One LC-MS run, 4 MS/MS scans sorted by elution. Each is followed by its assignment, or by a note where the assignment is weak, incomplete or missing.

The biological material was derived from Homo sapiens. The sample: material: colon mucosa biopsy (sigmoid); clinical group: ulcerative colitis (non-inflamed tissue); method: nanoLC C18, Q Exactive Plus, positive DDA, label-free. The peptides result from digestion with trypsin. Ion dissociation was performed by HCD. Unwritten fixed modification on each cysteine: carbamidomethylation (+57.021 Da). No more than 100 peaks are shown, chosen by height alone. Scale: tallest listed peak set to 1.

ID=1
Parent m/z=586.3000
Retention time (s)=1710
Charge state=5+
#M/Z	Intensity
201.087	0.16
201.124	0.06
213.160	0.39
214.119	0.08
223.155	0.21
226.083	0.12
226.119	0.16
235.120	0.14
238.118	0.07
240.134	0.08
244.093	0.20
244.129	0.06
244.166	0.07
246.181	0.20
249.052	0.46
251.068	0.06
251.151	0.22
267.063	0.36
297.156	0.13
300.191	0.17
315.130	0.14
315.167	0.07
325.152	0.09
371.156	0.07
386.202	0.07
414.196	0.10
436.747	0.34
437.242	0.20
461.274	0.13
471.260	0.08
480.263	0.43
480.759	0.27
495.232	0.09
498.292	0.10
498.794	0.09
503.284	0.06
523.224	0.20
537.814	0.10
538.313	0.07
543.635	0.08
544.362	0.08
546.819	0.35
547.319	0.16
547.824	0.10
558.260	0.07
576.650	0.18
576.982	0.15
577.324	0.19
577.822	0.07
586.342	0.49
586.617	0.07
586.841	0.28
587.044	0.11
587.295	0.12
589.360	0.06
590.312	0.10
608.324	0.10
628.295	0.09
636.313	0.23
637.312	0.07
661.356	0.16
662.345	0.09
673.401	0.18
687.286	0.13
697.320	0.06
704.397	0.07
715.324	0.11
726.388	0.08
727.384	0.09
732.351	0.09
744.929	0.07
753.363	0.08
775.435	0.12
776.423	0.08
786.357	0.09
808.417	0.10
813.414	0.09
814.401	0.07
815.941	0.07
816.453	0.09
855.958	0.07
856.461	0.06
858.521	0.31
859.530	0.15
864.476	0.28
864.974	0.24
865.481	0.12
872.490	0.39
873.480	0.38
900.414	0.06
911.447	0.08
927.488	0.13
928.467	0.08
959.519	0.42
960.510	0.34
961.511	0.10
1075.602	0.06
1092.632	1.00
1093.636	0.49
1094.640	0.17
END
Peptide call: VAENVADKN[Deamidated]EEPSSNHIPHGKEQIKR
Probability: 80%
Alternatives: VAEN[Deamidated]VADKNEEPSSNHIPHGKEQIKR (prob. 5%); none of these (prob. 15%)
Positional isomers that this scan does not fully resolve.
Explained peaks (best match):
mz,ion
1092.632,y9
1093.636,y9+i
546.819,y9(2+)
858.521,y7
864.476,y15(2+)
864.974,y15(2+)+i
636.313,int(PSSNHI)
523.224,int(PSSNH)
673.401,y5
576.650,y15(3+)
1094.640,y9+2i
547.319,y9(2+)+i
576.982,y15(3+)+i
859.530,y7+i
315.130,int(AEN)
865.481,y15(2+)+2i
414.196,b4
537.814,y9-H2O(2+)
498.292,y8(2+)
547.824,y9(2+)+2i
498.794,y8(2+)+i
544.362,y4
815.941,y14(2+)
315.167,int(ADK)
538.313,y9-H2O(2+)+i
855.958,y15-NH3(2+)
637.312,int(PSSNHI)+i
386.202,a4
856.461,y15-NH3(2+)+i
1075.602,y9-NH3

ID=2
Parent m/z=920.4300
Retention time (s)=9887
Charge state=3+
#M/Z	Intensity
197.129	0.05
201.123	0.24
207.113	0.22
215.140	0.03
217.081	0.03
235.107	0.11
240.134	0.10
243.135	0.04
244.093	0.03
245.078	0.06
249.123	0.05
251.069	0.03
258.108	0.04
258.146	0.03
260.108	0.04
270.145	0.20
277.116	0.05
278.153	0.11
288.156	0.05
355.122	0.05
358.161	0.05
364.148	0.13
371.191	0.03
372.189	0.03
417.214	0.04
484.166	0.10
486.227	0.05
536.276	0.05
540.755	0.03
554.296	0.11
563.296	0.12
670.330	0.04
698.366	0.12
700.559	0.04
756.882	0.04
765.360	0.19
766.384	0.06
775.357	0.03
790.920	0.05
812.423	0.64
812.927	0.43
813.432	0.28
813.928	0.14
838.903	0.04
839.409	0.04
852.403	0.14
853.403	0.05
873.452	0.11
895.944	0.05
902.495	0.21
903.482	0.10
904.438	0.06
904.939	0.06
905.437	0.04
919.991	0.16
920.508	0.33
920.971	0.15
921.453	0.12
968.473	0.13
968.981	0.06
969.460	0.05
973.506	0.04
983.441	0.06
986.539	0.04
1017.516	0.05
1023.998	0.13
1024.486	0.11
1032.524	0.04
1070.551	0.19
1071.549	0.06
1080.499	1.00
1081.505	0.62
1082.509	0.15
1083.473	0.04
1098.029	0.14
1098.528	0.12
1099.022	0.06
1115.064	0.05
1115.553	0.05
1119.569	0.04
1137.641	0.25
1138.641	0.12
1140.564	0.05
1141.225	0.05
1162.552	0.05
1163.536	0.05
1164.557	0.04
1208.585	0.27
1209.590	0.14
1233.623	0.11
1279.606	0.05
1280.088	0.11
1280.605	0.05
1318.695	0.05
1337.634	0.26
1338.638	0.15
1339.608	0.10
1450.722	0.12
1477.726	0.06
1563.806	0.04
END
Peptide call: SLSFEMQQDELIEKPMSPMQYAR selected as M+1
Probability: 75%
Alternatives: SLSFEMQ[Deamidated]QDELIEKPMSPMQYAR (prob. 15%)
The 1 Da shift has two readings: isotope or deamidation.
Explained peaks (best match):
mz,ion
1080.499,y9
1081.505,y9+i
1208.585,y10
1337.634,y11
201.123,b2
270.145,b3-H2O
765.360,y6
1082.509,y9+2i
1338.638,y11+i
852.403,y7
1098.029,y18(2+)
1209.590,y10+i
1023.998,y17-NH3(2+)
968.473,y16(2+)
1450.722,y12
1098.528,y18(2+)+i
1099.022,y18(2+)+2i
904.939,y15(2+)+i
968.981,y16(2+)+i
904.438,y15(2+)
983.441,y8
853.403,y21(3+)
1162.552,y19(2+)
358.161,int(DEL)
1279.606,y21(2+)
288.156,b3
1563.806,y13
417.214,b4-H2O
905.437,y15(2+)+2i
540.755,y9(2+)

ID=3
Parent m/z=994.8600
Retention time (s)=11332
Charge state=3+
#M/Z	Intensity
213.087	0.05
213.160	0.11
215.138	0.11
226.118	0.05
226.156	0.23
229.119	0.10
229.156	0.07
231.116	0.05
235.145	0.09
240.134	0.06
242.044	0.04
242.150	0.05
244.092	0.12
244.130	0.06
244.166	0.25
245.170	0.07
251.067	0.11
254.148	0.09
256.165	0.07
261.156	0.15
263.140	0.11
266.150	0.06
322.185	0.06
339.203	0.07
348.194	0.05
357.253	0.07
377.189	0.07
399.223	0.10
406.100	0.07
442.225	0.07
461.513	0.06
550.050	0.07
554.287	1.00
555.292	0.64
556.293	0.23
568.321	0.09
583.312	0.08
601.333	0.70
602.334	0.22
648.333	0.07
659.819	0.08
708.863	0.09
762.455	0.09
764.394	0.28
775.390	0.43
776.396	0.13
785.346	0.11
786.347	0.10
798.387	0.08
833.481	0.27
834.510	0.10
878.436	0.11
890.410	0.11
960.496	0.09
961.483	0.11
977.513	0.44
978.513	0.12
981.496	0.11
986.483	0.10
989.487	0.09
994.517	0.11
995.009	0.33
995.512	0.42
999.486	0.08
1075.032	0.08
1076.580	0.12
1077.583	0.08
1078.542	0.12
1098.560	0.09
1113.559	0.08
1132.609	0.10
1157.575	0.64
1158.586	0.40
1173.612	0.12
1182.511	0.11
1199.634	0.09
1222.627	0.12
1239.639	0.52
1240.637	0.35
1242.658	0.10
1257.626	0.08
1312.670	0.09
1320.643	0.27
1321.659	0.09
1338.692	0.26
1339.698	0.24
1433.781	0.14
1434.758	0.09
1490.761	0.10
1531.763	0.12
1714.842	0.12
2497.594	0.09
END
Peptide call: LVEGILHAPDAGWGNLVYVVNYPKDNK selected as M+1
Probability: 90%
Alternatives: none in contention
Mods: none | Calculated monoisotopic mass: 2980.5447 Da
Explained peaks:
mz,ion
601.333,y5
1239.639,y10
977.513,y8
1240.637,y10+i
764.394,y6
833.481,b8
1338.692,y11
1339.698,y11+i
602.334,y5+i
261.156,y2
1433.781,y12-H2O
1222.627,y10-NH3
244.092,int(DAG)
1076.580,y9
978.513,y8+i
1173.612,b12
994.517,parent(3+)
878.436,y7
213.160,b2
399.223,b4
762.455,b7
1434.758,y26(2+)
960.496,y8-NH3
708.863,b14(2+)
1075.032,y19(2+)
1077.583,y9+i
583.312,y5-H2O
322.185,int(LHA)
244.130,y2-NH3

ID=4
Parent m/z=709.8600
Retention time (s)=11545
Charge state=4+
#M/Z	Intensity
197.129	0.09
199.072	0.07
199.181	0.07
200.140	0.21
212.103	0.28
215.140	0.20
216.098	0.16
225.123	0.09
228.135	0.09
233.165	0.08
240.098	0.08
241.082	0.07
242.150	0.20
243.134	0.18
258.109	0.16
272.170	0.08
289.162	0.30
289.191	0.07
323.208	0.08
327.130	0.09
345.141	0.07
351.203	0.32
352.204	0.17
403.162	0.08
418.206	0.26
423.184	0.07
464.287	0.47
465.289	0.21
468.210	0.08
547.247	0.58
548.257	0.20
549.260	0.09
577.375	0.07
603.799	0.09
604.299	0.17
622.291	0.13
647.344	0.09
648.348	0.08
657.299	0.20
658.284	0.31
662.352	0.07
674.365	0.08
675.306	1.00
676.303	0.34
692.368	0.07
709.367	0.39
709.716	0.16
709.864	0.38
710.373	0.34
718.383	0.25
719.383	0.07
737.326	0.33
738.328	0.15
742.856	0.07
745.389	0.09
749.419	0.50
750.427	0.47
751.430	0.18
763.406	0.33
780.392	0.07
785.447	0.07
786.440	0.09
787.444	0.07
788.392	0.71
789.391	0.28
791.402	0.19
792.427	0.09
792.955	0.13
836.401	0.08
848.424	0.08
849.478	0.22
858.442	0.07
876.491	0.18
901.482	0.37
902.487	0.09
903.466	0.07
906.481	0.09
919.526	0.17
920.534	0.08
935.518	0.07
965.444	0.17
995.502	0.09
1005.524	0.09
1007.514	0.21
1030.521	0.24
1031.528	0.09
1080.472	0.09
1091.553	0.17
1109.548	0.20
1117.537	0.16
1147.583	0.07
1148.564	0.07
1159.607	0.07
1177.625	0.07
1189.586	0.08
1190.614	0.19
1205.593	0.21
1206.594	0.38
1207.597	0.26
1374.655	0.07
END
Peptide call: LTKDFSALESQLQDTQELLQEENR selected as M+1
Probability: 90%
Alternatives: none in contention
Mods: none | Calculated monoisotopic mass: 2834.3934 Da
Explained peaks:
mz,ion
675.306,y5
788.392,y6
547.247,y4
901.482,y7
676.303,y5+i
763.406,b7
658.284,y5-NH3
289.162,y2
789.391,y6+i
418.206,y3
1030.521,y8
215.140,b2
657.299,y5-H2O
876.491,b8
327.130,int(ESQ-H2O)
1031.528,y8+i
902.487,y7+i
1005.524,b9
745.389,b7-H2O
197.129,b2-H2O
674.365,b6-H2O
1189.586,y20(2+)
903.466,b16(2+)
1374.655,y11
345.141,int(ESQ)
692.368,b6
780.392,b14-NH3(2+)
742.856,y12-H2O(2+)